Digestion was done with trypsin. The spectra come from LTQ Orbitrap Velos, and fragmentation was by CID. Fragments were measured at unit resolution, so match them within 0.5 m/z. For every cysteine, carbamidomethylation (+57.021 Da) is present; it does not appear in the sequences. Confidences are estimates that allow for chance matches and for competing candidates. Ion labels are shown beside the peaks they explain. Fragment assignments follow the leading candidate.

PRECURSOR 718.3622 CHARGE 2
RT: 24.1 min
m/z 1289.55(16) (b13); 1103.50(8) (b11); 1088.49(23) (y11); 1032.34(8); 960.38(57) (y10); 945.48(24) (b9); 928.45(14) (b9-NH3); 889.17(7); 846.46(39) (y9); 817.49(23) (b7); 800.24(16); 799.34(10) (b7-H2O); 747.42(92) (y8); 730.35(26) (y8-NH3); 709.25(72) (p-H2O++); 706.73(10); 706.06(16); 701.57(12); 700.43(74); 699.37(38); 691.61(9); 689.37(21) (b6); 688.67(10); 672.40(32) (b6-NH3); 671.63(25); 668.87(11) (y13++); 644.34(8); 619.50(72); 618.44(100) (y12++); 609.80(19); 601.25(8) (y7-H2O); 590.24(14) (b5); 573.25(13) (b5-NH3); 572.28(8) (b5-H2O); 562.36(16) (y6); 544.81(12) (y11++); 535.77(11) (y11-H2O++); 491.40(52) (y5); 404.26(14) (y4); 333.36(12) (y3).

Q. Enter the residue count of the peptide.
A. The peptide has 14 residues.

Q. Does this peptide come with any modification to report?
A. No, nothing to report.

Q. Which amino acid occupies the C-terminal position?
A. K, that is, lysine.

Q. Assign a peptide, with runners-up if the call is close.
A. VTFQNVQGASAGEK [99%]

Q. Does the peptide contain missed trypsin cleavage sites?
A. It has none.

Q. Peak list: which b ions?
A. b5, b6, b7, b9, b11 and b13.

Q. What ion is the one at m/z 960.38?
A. m/z 960.38, ion y10, the last 10 residues (NVQGASAGEK), charge 1+.

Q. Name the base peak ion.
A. The peak at m/z 618.44 is y12++: the last 12 residues (FQNVQGASAGEK), charge 2+.